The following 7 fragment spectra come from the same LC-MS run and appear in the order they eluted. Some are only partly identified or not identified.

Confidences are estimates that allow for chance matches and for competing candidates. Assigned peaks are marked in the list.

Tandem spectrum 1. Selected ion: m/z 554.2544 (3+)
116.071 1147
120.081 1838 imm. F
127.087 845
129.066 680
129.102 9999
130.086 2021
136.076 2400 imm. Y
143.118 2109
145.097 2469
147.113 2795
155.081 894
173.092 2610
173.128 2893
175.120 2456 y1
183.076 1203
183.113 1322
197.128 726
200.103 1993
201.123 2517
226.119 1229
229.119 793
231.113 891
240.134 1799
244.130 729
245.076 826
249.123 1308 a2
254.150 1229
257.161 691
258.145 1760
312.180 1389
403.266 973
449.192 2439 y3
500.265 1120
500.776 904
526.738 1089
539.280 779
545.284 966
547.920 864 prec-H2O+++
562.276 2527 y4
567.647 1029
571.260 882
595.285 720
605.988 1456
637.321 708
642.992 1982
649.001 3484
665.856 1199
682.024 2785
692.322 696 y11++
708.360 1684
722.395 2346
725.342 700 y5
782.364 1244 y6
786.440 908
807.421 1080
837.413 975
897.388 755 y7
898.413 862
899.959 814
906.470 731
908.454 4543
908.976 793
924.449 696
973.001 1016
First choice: EFDKDKDGYINC(+57.02)R selected as M+1 (high, 98%)
Modifications: carbamidomethylation on C12
Formula: C70H106N20O25S
Calculated monoisotopic mass: 1658.7359 Da
Bond coverage: 7 of 12
Neutral mass: 1659.741 Da (M+1 peak)

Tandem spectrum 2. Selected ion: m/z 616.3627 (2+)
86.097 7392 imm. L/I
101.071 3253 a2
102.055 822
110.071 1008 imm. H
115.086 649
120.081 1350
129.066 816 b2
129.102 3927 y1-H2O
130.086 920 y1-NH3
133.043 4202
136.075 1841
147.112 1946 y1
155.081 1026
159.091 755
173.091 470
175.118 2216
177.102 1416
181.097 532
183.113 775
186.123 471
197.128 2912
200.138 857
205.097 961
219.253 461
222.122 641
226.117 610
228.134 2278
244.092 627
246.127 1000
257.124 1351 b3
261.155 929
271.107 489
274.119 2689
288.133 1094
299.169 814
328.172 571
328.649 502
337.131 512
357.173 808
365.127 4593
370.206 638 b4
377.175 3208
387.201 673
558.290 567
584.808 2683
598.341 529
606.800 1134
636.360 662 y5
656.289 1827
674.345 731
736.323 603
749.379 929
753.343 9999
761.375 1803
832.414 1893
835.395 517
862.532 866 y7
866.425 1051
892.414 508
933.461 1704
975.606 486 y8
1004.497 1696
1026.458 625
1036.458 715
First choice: GAQILLHSHKK (low, 55%)
Neutral mass: 1230.711 Da

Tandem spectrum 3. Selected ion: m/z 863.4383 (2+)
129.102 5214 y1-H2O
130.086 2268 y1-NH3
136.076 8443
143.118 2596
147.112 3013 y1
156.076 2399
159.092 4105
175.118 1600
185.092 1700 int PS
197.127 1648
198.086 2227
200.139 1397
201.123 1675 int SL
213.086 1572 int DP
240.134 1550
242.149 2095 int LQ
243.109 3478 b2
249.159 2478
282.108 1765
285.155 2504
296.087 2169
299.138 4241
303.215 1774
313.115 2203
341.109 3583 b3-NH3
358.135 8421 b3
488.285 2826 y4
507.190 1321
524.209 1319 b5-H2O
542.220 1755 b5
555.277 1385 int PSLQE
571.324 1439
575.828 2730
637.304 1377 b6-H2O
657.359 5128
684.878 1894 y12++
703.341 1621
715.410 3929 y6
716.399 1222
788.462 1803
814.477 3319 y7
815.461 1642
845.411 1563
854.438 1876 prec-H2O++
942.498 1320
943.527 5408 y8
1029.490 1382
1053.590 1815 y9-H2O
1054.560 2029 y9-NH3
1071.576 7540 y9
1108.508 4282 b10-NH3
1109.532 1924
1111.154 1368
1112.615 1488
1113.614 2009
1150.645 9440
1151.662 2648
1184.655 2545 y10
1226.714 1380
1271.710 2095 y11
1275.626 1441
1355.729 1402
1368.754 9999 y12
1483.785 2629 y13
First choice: (+57.02)-ANDPSLQEVNLNNIK (low, 60%)
Neutral mass: 1724.862 Da

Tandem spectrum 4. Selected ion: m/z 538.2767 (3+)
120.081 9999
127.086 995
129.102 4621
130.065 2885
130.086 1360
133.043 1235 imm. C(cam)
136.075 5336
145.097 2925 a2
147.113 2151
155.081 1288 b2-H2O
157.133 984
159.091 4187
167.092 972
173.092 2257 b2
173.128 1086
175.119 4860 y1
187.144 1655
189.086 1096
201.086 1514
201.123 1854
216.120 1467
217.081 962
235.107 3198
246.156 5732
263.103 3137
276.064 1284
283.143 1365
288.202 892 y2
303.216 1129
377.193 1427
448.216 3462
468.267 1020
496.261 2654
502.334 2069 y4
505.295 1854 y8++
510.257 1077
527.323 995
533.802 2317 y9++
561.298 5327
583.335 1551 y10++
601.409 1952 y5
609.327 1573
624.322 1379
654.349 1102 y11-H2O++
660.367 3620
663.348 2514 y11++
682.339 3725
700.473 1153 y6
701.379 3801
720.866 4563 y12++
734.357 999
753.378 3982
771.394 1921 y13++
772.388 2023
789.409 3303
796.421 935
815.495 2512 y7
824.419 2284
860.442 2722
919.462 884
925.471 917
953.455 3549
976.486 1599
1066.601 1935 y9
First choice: ATDC(+57.02)VGH(+57.02)DVVTLLR (fairly high, 90%)
Modifications: carbamidomethylation on C4 and carbamidomethylation on H7
Formula: C67H113N21O23S
Calculated monoisotopic mass: 1611.8039 Da
Bond coverage: 12 of 13
Neutral mass: 1611.808 Da

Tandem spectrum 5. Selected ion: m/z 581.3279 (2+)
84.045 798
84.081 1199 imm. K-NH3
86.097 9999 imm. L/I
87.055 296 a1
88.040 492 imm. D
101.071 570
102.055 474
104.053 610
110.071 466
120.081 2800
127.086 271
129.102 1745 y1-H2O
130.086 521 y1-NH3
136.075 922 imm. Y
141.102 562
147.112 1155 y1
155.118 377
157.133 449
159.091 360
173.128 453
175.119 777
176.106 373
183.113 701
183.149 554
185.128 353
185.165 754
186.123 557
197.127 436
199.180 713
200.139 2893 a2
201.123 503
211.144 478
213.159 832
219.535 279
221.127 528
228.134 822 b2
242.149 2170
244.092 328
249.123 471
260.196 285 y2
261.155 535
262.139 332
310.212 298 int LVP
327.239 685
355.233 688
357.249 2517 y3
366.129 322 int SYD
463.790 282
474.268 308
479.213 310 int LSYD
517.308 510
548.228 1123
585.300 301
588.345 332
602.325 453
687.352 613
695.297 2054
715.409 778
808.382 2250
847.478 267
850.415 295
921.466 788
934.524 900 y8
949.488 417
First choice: NLSYDLVPLK (medium, 70%)
Neutral mass: 1160.641 Da

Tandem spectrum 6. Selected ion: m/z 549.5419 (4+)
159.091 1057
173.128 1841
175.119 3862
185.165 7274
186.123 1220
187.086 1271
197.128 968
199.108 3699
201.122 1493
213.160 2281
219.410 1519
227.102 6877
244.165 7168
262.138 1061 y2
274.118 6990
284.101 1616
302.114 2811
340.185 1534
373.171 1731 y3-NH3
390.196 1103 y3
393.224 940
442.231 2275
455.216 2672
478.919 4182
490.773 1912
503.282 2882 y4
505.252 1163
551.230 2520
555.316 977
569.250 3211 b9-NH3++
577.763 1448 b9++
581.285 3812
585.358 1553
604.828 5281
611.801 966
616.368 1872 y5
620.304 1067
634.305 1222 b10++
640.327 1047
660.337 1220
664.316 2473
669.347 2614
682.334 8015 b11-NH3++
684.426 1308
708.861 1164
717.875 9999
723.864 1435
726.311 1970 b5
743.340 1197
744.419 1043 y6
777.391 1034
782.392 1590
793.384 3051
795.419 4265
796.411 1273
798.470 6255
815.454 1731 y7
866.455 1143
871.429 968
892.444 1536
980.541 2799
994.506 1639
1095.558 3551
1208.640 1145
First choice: (+57.02)-YRGEYKDNALLAQLIQDK (low, 40%); YRGE(+57.02)YKDNALLAQLIQDK (very low, 10%)
Neutral mass: 2194.138 Da

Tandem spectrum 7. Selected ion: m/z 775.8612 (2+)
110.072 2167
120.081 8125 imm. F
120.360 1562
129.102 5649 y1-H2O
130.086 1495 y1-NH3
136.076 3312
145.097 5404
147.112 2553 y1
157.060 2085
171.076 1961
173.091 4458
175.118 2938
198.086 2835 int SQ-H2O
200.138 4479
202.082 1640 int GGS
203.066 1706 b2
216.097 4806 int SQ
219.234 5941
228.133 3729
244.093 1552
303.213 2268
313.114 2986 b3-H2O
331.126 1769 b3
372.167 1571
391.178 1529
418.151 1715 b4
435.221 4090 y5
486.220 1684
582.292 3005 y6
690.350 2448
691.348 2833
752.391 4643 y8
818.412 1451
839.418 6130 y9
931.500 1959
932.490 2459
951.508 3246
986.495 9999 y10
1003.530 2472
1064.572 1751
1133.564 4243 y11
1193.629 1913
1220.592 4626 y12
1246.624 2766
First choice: N(+0.98)SQSFFSGLFGGSSK (fairly high, 85%); NSQ(+0.98)SFFSGLFGGSSK (very low, 10%)
Modifications: deamidation on N1
Formula: C69H99N17O24
Calculated monoisotopic mass: 1549.7049 Da
Bond coverage: 9 of 14
Neutral mass: 1549.708 Da

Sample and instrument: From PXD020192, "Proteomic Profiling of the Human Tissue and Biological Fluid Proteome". Species: Homo sapiens. The sample: material: frontal cortex; clinical group: normal. For digestion, trypsin was used. The fragmentation method was HCD, and the measurements were made on Q Exactive HF.